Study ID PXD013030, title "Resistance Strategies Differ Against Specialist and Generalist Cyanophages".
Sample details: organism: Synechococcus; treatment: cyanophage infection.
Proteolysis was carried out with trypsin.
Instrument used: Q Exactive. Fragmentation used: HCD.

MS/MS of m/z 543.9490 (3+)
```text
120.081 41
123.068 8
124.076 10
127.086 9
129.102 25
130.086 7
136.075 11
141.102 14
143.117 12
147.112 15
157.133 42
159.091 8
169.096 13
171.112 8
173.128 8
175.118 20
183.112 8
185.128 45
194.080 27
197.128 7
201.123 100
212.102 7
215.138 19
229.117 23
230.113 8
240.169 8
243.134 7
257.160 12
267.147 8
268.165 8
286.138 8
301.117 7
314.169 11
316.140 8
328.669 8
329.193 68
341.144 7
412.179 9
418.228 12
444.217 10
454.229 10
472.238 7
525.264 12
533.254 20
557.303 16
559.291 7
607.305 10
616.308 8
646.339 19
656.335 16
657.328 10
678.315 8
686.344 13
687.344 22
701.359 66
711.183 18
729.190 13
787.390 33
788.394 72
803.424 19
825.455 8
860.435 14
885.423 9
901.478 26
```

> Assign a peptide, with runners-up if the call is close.
DLGLENKDVLDAAEK
Estimated confidence: confident, 99%
Close rivals: none close

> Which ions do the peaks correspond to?
a2 at 201.12, y13(2+) at 701.36, y1-18 at 129.10, b2 at 229.12, y5 at 533.25, y6 at 646.34, y1 at 147.11, y8 at 860.44, y4 at 418.23, y11-18(2+) at 607.31, b8 at 885.42, b3 at 286.14, y11(2+) at 616.31, y1-17 at 130.09

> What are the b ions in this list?
b2, b3 and b8.

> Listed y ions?
y1, y4, y5, y6, y8, y11 and y13.

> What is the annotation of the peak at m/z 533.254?
The signal at m/z 533.254 is annotated y5: the last 5 residues (DAAEK), charge 1+.

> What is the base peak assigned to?
At m/z 201.123 the ion is a2, which denotes the first 2 residues (DL), charge 1+, minus CO.